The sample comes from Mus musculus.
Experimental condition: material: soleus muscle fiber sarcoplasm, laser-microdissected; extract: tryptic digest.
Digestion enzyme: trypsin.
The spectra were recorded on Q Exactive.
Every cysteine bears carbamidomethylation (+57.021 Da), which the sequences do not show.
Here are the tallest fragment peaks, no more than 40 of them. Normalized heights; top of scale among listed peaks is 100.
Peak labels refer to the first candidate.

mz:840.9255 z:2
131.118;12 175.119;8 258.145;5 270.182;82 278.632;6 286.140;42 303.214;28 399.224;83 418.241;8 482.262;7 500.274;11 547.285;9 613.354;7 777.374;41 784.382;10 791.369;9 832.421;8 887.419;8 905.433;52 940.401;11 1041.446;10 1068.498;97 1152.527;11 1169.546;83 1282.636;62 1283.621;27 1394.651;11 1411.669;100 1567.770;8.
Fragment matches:
y2 +RK: 303.214
y3 +D: 418.241
y4 +E: 547.285
y6 +TE: 777.374
y7 +Q: 905.433
y8 +Y: 1068.498
y9 +T: 1169.546
y10 +L: 1282.636
y11 +E: 1411.669
y12 +K(fo): 1567.770
y12++: 784.382
b2 +IK(fo): 270.182
b3 +E: 399.224
b5 +LT: 613.354
y7-H2O: 887.419
y9-NH3: 1152.527
y11-NH3: 1394.651
parent-NH3++: 832.421
internal K(fo)E-CO: 258.145
internal K(fo)E: 286.140
internal K(fo)ELT: 500.274
Assignment: IK(fo)ELTYQTEEDRK
Confidence in the match: 0.85
Other possibilities: none in contention
Formula: C72H117N19O27 | Calculated monoisotopic mass: 1679.8366 Da | Intensity explained: 89% | Backbone bonds with an ion: 10 of 12 | Taxon: Mus musculus | Neutral mass: 1679.836 Da | Residues the ladder does not order: T8-E9, R12-K13